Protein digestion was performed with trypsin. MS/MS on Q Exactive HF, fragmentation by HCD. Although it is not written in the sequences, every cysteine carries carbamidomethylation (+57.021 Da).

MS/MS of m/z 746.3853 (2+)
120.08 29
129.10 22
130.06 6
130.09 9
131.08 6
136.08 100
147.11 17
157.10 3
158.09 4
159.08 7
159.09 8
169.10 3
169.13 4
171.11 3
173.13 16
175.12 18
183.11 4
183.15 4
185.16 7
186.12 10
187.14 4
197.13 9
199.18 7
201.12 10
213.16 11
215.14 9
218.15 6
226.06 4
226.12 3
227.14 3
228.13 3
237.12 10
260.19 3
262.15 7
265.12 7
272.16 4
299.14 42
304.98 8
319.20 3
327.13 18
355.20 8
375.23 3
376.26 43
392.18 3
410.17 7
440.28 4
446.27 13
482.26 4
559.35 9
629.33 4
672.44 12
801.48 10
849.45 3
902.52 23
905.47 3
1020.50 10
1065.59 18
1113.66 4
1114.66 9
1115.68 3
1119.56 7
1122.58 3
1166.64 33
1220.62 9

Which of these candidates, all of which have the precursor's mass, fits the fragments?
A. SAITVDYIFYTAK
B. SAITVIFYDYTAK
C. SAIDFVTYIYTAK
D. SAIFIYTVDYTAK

The answer is A.

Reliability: very high, 99%
Identified fragments: 120.08 (imm(F)), 129.10 (y1-H2O), 130.09 (y1-NH3), 131.08 (a2), 136.08 (imm(Y)), 147.11 (y1), 159.08 (b2), 201.12 (y2-NH3), 218.15 (y2), 272.16 (b3), 319.20 (y3), 355.20 (b4-H2O), 392.18 (DYI internal), 482.26 (y4), 629.33 (y5), 905.47 (y7), 1020.50 (y8), 1119.56 (y9), 1220.62 (y10)